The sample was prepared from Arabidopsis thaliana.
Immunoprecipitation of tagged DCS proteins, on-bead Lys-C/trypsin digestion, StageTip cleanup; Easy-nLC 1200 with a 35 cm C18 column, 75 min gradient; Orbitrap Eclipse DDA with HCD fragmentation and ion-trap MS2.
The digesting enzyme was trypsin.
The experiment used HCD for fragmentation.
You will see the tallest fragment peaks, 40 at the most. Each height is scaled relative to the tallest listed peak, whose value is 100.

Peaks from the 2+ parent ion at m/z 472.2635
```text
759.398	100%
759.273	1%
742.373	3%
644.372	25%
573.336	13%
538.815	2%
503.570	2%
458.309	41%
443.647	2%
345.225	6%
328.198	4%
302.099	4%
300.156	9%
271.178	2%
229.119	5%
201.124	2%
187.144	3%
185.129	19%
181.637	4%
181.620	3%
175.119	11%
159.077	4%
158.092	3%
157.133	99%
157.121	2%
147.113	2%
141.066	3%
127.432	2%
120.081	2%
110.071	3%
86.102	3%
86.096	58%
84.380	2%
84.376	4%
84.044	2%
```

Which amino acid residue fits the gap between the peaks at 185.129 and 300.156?
A residue mass of 115.027, that of aspartate (D), matches the observed gap of 115.027.

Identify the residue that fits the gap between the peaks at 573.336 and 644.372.
It works out to 71.036, which fits alanine (A) (residue mass 71.037).

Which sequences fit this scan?
AIDADLGLR [very high, 99%]

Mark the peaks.
175.119: y1 | 345.225: y3 | 458.309: y4 | 573.336: y5 | 644.372: y6 | 759.398: y7 | 185.129: b2 | 300.156: b3 | 158.092: y1-17 | 271.178: y2-17 | 328.198: y3-17 | 742.373: y7-17 | 157.133: a2 | 201.124: internal ID-28 | 229.119: internal ID | 302.099: internal DAD | 86.096: L/I immonium

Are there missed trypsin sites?
None.